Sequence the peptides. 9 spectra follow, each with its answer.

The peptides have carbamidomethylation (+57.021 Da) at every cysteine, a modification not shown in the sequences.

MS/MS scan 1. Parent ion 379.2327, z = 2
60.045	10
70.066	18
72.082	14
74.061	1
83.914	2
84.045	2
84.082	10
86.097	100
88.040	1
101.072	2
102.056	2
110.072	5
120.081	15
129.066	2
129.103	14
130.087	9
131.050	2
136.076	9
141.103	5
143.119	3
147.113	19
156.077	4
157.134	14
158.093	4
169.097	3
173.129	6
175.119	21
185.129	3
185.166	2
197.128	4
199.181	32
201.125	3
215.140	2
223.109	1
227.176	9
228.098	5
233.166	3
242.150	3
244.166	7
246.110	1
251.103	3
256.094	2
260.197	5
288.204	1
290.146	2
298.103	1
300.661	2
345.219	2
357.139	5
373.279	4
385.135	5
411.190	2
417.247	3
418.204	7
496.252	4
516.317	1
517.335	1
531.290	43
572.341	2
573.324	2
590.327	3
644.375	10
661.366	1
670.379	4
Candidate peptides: {"LLADGLR": 0.95}
Mass error: +1.9 ppm
Share of listed intensity explained: 48%
Bond coverage: 4 of 6
Protein: Uncharacterized protein (SMACR_01572, A0A8S9A357)
Location: 173-179
Residues the ladder does not order: A3-G5
Identified fragments: 175.119 [y1 +R], 288.204 [y2 +L], 531.290 [y5 +ADG], 644.375 [y6 +L], 227.176 [b2 +LL], 158.093 [y1-NH3], 199.181 [a2], 157.134 [internal LA-CO], 185.129 [internal LA], 86.097 [imm. L/I], 88.040 [imm. D]

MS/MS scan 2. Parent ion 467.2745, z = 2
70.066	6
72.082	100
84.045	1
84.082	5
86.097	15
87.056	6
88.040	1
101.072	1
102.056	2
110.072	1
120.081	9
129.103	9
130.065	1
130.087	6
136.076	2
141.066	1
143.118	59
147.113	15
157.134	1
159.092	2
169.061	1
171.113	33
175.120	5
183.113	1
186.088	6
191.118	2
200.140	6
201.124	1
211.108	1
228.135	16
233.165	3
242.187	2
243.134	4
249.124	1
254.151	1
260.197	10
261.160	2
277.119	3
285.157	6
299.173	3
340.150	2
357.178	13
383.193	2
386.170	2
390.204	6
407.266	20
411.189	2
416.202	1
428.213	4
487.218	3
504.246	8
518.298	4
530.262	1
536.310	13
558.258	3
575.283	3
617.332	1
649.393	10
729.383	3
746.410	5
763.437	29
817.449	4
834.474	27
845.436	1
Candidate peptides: {"VANLEFLK": 0.99}
Mass error: +1.4 ppm
Share of listed intensity explained: 89%
Bond coverage: 7 of 7
Protein: Eukaryotic translation initiation factor 3 subunit E (INT6, A0A8S9A3I4)
Location: 128-135
Residues the ladder does not order: none
Identified fragments: 147.113 [y1 +K], 260.197 [y2 +L], 407.266 [y3 +F], 536.310 [y4 +E], 649.393 [y5 +L], 763.437 [y6 +N], 834.474 [y7 +A], 171.113 [b2 +VA], 285.157 [b3 +N], 129.103 [y1-H2O], 130.087 [y1-NH3], 242.187 [y2-H2O], 518.298 [y4-H2O], 746.410 [y6-NH3], 817.449 [y7-NH3], 143.118 [a2], 186.088 [internal AN], 200.140 [internal NL-CO], 228.135 [internal NL], 233.165 [internal FL-CO], 243.134 [internal LE], 249.124 [internal EF-CO], 261.160 [internal FL], 277.119 [internal EF], 299.173 [internal ANL], 357.178 [internal NLE], 390.204 [internal LEF], 428.213 [internal ANLE], 504.246 [internal NLEF], 72.082 [imm. V], 84.045 [imm. E-H2O], 84.082 [imm. K-NH3], 86.097 [imm. L/I], 87.056 [imm. N], 102.056 [imm. E], 120.081 [imm. F]

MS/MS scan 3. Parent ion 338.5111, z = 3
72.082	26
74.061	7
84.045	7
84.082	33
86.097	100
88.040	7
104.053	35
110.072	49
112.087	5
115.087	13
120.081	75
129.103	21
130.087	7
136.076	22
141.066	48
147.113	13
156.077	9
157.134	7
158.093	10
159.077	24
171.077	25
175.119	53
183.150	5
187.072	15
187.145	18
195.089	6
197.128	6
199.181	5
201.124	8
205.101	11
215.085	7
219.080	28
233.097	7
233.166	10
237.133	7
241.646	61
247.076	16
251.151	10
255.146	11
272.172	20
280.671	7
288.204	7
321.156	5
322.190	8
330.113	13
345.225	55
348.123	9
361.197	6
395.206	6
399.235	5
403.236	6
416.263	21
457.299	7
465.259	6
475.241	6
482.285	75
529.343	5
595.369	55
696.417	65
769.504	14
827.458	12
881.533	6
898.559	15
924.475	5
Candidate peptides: {"ADMTLHGLR": 0.99}
Mass error: -0.9 ppm
Share of listed intensity explained: 59%
Bond coverage: 7 of 8
Protein: Adenosine deaminase domain-containing protein (SMACR_07113, A0A8S8ZWW9)
Location: 678-686
Residues the ladder does not order: A1-D2
Identified fragments: 175.119 [y1 +R], 288.204 [y2 +L], 345.225 [y3 +G], 482.285 [y4 +H], 241.646 [y4++], 595.369 [y5 +L], 696.417 [y6 +T], 827.458 [y7 +M], 187.072 [b2 +AD], 158.093 [y1-NH3], 465.259 [y4-NH3], 924.475 [y8-H2O], 159.077 [a2], 195.089 [internal HG], 205.101 [internal MT-CO], 215.085 [internal MT-H2O], 219.080 [internal DM-CO], 233.097 [internal MT], 247.076 [internal DM], 251.151 [internal LH], 330.113 [internal DMT-H2O], 348.123 [internal DMT], 74.061 [imm. T], 86.097 [imm. L/I], 88.040 [imm. D], 104.053 [imm. M], 110.072 [imm. H], 112.087 [imm. R-NH3]

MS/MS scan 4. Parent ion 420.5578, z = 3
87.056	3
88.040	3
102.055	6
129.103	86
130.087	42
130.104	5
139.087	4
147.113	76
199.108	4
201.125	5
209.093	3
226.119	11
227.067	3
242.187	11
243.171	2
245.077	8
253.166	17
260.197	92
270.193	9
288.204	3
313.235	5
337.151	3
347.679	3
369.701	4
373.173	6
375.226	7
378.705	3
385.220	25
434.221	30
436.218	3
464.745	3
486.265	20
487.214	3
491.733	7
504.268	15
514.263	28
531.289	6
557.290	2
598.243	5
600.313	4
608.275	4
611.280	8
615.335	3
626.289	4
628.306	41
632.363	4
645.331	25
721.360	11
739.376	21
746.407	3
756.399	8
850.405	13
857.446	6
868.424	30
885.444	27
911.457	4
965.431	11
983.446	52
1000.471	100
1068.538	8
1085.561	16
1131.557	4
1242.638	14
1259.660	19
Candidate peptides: {"LRDENKEDIK": 0.99}
Mass error: -0.1 ppm
Share of listed intensity explained: 83%
Bond coverage: 8 of 9
Protein: Biotin carboxylase (SMACR_09567, A0A8S8ZG96)
Location: 948-957
Residues the ladder does not order: L1-R2
Identified fragments: 147.113 [y1 +K], 260.197 [y2 +I], 375.226 [y3 +D], 504.268 [y4 +E], 632.363 [y5 +K], 746.407 [y6 +N], 270.193 [b2 +LR], 385.220 [b3 +D], 514.263 [b4 +E], 628.306 [b5 +N], 756.399 [b6 +K], 378.705 [b6++], 885.444 [b7 +E], 1000.471 [b8 +D], 129.103 [y1-H2O], 130.087 [y1-NH3], 242.187 [y2-H2O], 243.171 [y2-NH3], 615.335 [y5-NH3], 857.446 [y7-H2O], 253.166 [b2-NH3], 611.280 [b5-NH3], 739.376 [b6-NH3], 369.701 [b6-H2O++], 868.424 [b7-NH3], 434.221 [b7-H2O++], 983.446 [b8-NH3], 491.733 [b8-H2O++], 486.265 [a4], 600.313 [a5], 1259.660 [precursor], 227.067 [internal DE-H2O], 245.077 [internal DE], 373.173 [internal KED], 487.214 [internal DENK], 87.056 [imm. N], 88.040 [imm. D], 102.055 [imm. E], 130.104 [y1-H2O isotope]

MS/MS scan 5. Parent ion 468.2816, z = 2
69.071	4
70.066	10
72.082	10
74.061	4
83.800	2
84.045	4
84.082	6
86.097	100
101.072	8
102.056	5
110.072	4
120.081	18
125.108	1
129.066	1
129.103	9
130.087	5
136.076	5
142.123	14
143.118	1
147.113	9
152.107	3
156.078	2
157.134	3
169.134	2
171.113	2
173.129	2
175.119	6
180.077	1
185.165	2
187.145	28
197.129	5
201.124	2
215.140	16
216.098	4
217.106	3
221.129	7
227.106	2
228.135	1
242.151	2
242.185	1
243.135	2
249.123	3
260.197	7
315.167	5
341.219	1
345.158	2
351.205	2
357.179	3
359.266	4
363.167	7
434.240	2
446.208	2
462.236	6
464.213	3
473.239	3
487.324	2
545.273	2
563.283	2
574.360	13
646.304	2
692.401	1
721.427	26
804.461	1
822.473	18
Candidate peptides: {"ITFSQVLK": 0.99}
Mass error: -0.1 ppm
Share of listed intensity explained: 77%
Bond coverage: 7 of 7
Protein: PAN2-PAN3 deadenylation complex catalytic subunit PAN2 (PAN2, A0A8S8ZP52)
Location: 651-658
Residues the ladder does not order: none
Identified fragments: 147.113 [y1 +K], 260.197 [y2 +L], 359.266 [y3 +V], 487.324 [y4 +Q], 574.360 [y5 +S], 721.427 [y6 +F], 822.473 [y7 +T], 215.140 [b2 +IT], 129.103 [y1-H2O], 130.087 [y1-NH3], 242.185 [y2-H2O], 804.461 [y7-H2O], 197.129 [b2-H2O], 187.145 [a2], 216.098 [internal SQ], 221.129 [internal TF-CO], 228.135 [internal QV], 249.123 [internal TF], 315.167 [internal SQV], 341.219 [internal QVL], 345.158 [internal FSQ-H2O], 363.167 [internal FSQ], 462.236 [internal FSQV], 464.213 [internal TFSQ], 72.082 [imm. V], 74.061 [imm. T], 84.045 [imm. Q-NH3], 84.082 [imm. K-NH3], 86.097 [imm. L/I], 101.072 [imm. Q], 120.081 [imm. F]

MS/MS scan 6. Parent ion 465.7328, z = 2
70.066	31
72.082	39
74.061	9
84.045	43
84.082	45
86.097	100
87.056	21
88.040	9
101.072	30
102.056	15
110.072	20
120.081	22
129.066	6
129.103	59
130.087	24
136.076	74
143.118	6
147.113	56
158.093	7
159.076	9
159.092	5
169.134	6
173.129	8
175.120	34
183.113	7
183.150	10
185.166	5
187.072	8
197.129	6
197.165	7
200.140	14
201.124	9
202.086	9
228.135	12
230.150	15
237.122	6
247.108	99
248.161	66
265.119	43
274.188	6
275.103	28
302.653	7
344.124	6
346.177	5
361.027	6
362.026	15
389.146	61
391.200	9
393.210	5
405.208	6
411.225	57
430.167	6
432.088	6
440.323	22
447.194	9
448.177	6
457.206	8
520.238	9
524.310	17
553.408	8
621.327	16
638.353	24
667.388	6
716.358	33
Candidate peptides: {"EYNLYTK": 0.99}
Mass error: +1.7 ppm
Share of listed intensity explained: 60%
Bond coverage: 5 of 6
Protein: Nitrite reductase [NAD(P)H] (SMACR_03842, A0A8S9A529)
Location: 465-471
Residues the ladder does not order: E1-Y2
Identified fragments: 147.113 [y1 +K], 248.161 [y2 +T], 411.225 [y3 +Y], 524.310 [y4 +L], 638.353 [y5 +N], 520.238 [b4], 129.103 [y1-H2O], 130.087 [y1-NH3], 230.150 [y2-H2O], 393.210 [y3-H2O], 621.327 [y5-NH3], 275.103 [b2-H2O], 389.146 [b3-H2O], 102.056 [a1], 265.119 [a2], 200.140 [internal NL-CO], 228.135 [internal NL], 391.200 [internal YNL], 74.061 [imm. T], 84.045 [imm. E-H2O], 84.082 [imm. K-NH3], 86.097 [imm. L/I], 87.056 [imm. N], 136.076 [imm. Y]

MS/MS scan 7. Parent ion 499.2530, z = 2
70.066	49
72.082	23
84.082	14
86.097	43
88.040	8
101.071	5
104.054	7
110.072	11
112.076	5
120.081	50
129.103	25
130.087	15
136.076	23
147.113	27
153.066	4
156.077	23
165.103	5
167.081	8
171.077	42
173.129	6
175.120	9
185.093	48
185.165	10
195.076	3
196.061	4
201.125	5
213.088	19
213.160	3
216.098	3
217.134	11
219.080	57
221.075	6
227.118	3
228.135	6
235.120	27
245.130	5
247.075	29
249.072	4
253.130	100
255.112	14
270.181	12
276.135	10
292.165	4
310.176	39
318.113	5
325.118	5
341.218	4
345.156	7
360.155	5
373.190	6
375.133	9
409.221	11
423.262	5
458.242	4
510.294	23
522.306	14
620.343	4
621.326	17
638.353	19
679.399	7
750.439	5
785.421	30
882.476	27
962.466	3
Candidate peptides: {"DPFQSIYK": 0.99}
Mass error: -0.2 ppm
Share of listed intensity explained: 53%
Bond coverage: 7 of 7
Protein: Nitrite reductase [NAD(P)H] (SMACR_03842, A0A8S9A529)
Location: 221-228
Residues the ladder does not order: none
Identified fragments: 147.113 [y1 +K], 310.176 [y2 +Y], 423.262 [y3 +I], 510.294 [y4 +S], 638.353 [y5 +Q], 785.421 [y6 +F], 882.476 [y7 +P], 213.088 [b2 +DP], 360.155 [b3 +F], 129.103 [y1-H2O], 130.087 [y1-NH3], 292.165 [y2-H2O], 620.343 [y5-H2O], 621.326 [y5-NH3], 195.076 [b2-H2O], 88.040 [a1], 185.093 [a2], 173.129 [internal SI-CO], 201.125 [internal SI], 216.098 [internal QS], 217.134 [internal PF-CO], 245.130 [internal PF], 276.135 [internal FQ], 373.190 [internal PFQ], 70.066 [imm. P], 84.082 [imm. K-NH3], 86.097 [imm. L/I], 101.071 [imm. Q], 120.081 [imm. F], 136.076 [imm. Y]

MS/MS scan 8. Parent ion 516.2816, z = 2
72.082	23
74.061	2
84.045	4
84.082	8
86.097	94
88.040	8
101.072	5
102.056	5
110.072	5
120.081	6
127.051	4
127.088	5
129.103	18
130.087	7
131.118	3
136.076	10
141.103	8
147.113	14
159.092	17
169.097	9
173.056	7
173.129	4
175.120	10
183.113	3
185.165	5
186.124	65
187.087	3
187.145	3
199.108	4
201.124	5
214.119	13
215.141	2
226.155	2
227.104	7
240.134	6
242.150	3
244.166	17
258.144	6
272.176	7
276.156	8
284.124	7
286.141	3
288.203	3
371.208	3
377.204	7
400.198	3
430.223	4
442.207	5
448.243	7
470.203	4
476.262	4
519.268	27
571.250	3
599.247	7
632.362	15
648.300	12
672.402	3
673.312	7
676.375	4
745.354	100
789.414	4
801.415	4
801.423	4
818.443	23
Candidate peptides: {"NVWIAATEK": 0.99}
Mass error: +3.8 ppm
Share of listed intensity explained: 50%
Bond coverage: 6 of 8
Protein: Tyrosine specific protein phosphatases domain-containing protein (SMACR_02700, A0A8S9A808)
Location: 128-136
Residues the ladder does not order: N1-V2, I4-A5
Identified fragments: 147.113 [y1 +K], 276.156 [y2 +E], 377.204 [y3 +T], 448.243 [y4 +A], 632.362 [y6 +IA], 818.443 [y7 +W], 214.119 [b2 +NV], 400.198 [b3 +W], 129.103 [y1-H2O], 130.087 [y1-NH3], 258.144 [y2-H2O], 801.415 [y7-NH3], 186.124 [a2], 371.208 [internal WIA], 72.082 [imm. V], 74.061 [imm. T], 84.045 [imm. E-H2O], 84.082 [imm. K-NH3], 86.097 [imm. L/I], 102.056 [imm. E], 159.092 [imm. W]

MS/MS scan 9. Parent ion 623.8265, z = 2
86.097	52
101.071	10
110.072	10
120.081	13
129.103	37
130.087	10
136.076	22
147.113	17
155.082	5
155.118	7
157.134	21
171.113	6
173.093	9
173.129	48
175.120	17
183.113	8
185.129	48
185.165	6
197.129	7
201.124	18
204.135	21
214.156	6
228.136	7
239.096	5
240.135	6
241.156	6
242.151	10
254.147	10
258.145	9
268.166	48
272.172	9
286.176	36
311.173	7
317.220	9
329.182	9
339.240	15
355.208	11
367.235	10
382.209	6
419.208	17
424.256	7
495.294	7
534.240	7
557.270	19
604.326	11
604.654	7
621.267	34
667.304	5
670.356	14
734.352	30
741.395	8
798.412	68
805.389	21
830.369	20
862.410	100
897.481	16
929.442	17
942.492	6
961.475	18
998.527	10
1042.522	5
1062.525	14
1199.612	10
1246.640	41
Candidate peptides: {"IATVGALSDM(+15.99)PR": 0.99}
Mass error: -0.2 ppm
Share of listed intensity explained: 69%
Bond coverage: 10 of 11
Protein: Uncharacterized protein (SMACR_01351, A0A8S8ZR45)
Location: 429-440
Residues the ladder does not order: I1-A2
Identified fragments: 175.120 [y1 +R], 272.172 [y2 +P], 419.208 [y3 +M(+15.99)], 534.240 [y4 +D], 621.267 [y5 +S], 734.352 [y6 +L], 805.389 [y7 +A], 862.410 [y8 +G], 961.475 [y9 +V], 1062.525 [y10 +T], 185.129 [b2 +IA], 286.176 [b3 +T], 355.208 [y3-CH4SO], 557.270 [y5-CH4SO], 670.356 [y6-CH4SO], 741.395 [y7-CH4SO], 798.412 [y8-CH4SO], 897.481 [y9-CH4SO], 998.527 [y10-CH4SO], 268.166 [b3-H2O], 367.235 [b4-H2O], 424.256 [b5-H2O], 495.294 [b6-H2O], 157.134 [a2], 155.082 [internal AT-H2O], 173.093 [internal AT], 173.129 [internal TV-CO], 183.113 [internal TV-H2O], 201.124 [internal TV], 228.136 [internal VGA], 240.135 [internal TVG-H2O], 242.151 [internal GAL], 258.145 [internal TVG], 329.182 [internal ATVG], 86.097 [imm. L/I]

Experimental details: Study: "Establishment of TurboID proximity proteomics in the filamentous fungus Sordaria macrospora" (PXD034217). Sample from Sordaria macrospora. Protease for the digest: trypsin. Recorded on Q Exactive HF. These are deconvoluted peaks, so an ion of higher charge, the precursor included, can appear at its 1+ m/z.